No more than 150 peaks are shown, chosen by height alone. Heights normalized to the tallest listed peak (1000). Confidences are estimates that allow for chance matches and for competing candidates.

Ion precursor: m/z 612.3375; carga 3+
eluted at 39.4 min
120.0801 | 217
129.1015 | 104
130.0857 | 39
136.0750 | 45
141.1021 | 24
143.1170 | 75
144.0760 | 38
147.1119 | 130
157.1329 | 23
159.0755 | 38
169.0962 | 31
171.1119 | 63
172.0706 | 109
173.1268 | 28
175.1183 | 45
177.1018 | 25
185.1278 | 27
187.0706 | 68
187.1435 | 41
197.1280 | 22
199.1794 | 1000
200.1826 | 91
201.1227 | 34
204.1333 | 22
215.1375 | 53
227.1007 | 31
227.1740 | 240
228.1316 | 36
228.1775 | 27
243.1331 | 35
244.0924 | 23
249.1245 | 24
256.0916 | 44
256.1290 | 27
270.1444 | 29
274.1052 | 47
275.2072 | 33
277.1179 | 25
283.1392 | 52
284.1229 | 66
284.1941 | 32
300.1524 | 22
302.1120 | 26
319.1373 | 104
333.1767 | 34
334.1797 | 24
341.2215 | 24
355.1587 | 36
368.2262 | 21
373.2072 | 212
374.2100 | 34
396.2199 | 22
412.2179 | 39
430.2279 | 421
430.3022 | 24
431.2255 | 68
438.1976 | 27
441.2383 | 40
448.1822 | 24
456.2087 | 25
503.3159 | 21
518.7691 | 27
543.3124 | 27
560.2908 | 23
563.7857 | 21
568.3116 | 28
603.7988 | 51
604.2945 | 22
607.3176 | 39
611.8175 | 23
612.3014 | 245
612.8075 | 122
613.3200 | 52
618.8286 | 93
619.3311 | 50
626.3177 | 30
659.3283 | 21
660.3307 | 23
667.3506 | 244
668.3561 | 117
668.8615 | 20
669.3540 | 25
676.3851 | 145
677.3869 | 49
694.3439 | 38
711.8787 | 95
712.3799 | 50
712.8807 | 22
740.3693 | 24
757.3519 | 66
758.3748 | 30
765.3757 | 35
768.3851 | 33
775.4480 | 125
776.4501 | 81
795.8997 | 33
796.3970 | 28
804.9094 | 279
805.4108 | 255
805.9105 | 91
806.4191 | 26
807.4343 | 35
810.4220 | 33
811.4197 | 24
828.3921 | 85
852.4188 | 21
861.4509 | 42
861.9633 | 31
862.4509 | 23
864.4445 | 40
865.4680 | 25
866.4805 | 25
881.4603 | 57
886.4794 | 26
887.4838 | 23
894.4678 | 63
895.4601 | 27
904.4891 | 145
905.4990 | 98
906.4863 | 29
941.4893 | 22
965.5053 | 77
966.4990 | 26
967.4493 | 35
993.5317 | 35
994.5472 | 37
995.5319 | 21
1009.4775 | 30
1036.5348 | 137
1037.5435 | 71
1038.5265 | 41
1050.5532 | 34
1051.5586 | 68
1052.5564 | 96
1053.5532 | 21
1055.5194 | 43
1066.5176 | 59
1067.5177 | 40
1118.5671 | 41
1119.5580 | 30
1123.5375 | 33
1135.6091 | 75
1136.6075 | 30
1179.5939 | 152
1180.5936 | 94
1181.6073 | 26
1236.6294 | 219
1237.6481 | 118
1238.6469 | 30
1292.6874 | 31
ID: IIGESVTVAAHDVIPE[+57.0215]K
Confidence: 90%
Not ruled out: none found
Precursor error: +3.8 ppm
Explained intensity: 46%
Backbone bonds with an ion: 13 of 16
Protein match: Guanyl-specific ribonuclease pgl-3 (pgl-3, G5EBV6)
Precursor neutral mass: 1833.991 Da
Order taken from the database: S5-V6, H11-V13
Annotation:
147.11  y1
333.18  y2
430.23  y3
543.31  y4
894.47  y7
965.51  y8
1036.53  y9
518.77  y9^2
1135.61  y10
568.31  y10^2
1236.63  y11
618.83  y11^2
711.88  y13^2
804.91  y15^2
861.45  y16^2
227.17  b2
284.19  b3
1292.69  b13
129.10  y1-H2O
130.09  y1-NH3
412.22  y3-H2O
740.37  y6-NH3
1118.57  y10-NH3
795.90  y15-H2O^2
199.18  a2
143.12  int. IG-CO
159.08  int. GE-CO
171.11  int. IG
173.13  int. VT-CO
187.07  int. GE
201.12  int. VT
256.13  int. PE[+57.0215]-CO
284.12  int. PE[+57.0215]
300.15  int. IGE
200.18  a2 isotope
228.18  b2 isotope
619.33  y11^2 isotope
712.38  y13^2 isotope
712.88  y13^2 2nd isotope
796.40  y15-H2O^2 isotope
805.41  y15^2 isotope
805.91  y15^2 2nd isotope
806.42  y15^2 3rd isotope
1037.54  y9 isotope
1136.61  y10 isotope

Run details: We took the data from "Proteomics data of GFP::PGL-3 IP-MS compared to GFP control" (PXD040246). Sample from Caenorhabditis elegans. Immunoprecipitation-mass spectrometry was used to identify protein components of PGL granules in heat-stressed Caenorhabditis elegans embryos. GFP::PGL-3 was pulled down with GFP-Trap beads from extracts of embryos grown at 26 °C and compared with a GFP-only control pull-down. Sample conditions: material: embryos; treatment: heat stress (26 °C); extract: GFP-Trap immunoprecipitation. The peptides result from digestion with trypsin. Which instrument and fragmentation? Orbitrap Exploris 480 and HCD.